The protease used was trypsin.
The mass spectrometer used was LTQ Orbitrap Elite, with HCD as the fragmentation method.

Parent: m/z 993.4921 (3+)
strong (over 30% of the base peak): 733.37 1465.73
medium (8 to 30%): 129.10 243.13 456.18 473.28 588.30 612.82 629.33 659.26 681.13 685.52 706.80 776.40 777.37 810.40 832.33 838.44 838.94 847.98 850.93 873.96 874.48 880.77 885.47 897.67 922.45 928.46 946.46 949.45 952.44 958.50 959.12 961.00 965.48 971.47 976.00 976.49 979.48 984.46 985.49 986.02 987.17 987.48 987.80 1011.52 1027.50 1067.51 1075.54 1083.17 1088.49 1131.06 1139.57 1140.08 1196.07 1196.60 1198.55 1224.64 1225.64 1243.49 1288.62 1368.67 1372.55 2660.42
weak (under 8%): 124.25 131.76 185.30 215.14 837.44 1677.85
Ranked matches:
#1 IEADGTLQQAGM(ox)APLPGSPTHISTDLQGR via the M+1 peak - moderate
#2 IEADGTLQ(deam)QAGM(ox)APLPGSPTHISTDLQGR - very weak
The 1 Da shift has two readings: isotope or deamidation.
Measured neutral mass: 2977.454 Da (M+1 peak)
Annotated peaks for the first candidate: 473.28: y4 | 588.30: y5 | 776.40: y7 | 1224.64: y11 | 612.82: y11++ | 1368.67: y13 | 1465.73: y14 | 733.37: y14++ | 838.44: y16++ | 873.96: y17++ | 976.00: y19++ | 1011.52: y20++ | 1075.54: y21++ | 1139.57: y22++ | 243.13: b2 | 1027.50: b10 | 1131.06: y22-NH3++ | 810.40: b8-H2O | 1067.51: b11-NH3 | 215.14: a2 | 987.17: precursor-H2O+++ | 987.48: precursor-NH3+++ | 838.94: y16++ iso1 | 1140.08: y22++ iso1 | 1225.64: y11 iso1